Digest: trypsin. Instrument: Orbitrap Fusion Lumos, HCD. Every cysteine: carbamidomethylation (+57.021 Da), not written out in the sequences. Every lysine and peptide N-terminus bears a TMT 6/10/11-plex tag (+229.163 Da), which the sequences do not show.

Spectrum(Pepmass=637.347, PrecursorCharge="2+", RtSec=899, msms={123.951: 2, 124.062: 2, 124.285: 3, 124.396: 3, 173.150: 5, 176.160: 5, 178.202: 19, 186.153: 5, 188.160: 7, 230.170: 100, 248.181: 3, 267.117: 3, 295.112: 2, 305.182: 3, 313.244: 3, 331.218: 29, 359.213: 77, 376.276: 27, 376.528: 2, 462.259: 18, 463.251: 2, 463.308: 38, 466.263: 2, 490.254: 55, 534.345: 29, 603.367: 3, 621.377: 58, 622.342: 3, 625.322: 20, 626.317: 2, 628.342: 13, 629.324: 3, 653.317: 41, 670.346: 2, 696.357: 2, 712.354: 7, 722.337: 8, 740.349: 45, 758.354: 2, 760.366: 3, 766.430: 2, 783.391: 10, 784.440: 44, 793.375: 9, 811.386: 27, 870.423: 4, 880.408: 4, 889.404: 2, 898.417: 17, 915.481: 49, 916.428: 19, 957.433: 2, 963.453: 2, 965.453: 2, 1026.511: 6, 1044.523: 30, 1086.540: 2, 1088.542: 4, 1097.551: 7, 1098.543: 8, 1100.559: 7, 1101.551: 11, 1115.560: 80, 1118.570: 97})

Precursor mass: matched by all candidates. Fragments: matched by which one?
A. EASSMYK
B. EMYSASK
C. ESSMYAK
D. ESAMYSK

B, that is, EMYSASK.

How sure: 0.99
Marked peaks:
230.170  tag ion
267.117  int(MY-CO)
295.112  int(MY)
331.218  a1
359.213  b1
376.276  y1
462.259  a2
463.308  y2
490.254  b2
534.345  y3
603.367  y4-H2O
621.377  y4
625.322  a3
628.342  p-H2O^2
653.317  b3
712.354  a4
722.337  b4-H2O
740.349  b4
766.430  y5-H2O
783.391  a5
784.440  y5
793.375  b5-H2O
811.386  b5
870.423  a6
880.408  b6-H2O
898.417  b6
915.481  y6